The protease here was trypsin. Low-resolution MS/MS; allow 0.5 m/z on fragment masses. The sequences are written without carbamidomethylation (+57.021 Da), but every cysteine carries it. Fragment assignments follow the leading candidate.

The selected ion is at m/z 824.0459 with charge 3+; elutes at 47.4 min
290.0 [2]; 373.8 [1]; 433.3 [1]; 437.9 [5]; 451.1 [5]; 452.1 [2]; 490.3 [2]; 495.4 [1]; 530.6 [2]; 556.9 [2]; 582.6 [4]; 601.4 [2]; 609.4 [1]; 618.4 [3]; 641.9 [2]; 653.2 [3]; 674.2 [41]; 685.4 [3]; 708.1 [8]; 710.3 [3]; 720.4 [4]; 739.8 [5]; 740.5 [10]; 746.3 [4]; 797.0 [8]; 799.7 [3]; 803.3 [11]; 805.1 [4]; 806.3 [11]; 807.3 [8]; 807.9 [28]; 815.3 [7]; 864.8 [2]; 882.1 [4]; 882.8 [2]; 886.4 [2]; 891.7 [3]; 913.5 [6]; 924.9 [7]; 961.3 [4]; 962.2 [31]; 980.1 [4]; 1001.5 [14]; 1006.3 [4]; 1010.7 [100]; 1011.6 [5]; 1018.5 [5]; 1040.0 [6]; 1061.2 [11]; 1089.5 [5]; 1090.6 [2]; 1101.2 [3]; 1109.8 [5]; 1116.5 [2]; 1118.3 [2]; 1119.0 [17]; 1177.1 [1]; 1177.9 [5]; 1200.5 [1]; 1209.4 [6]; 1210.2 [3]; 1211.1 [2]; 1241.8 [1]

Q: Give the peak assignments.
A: y11^2 (685.4), y15^2 (913.5), y16^2 +P (962.2), y17^2 +P (1010.7), y17^3 (674.2), y18^2 +T (1061.2), b4 (451.1), y17-18^2 (1001.5), b19^2 or y19^2 (1119.0), b4 iso1 (452.1)

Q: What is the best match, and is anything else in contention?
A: SFDTPPPPM[Oxidation]DEKHNYYTSISK
ID confidence: confident, 98%

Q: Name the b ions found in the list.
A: b4.

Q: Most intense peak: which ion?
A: The ion y17^2 accounts for m/z 1010.7: the last 17 residues (PPPPMDEKHNYYTSISK), charge 2+.

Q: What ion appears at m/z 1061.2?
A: The ion at m/z 1061.2 is y18^2, corresponding to the last 18 residues (TPPPPMDEKHNYYTSISK), charge 2+.

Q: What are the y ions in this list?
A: y11, y15, y16, y17 and y18.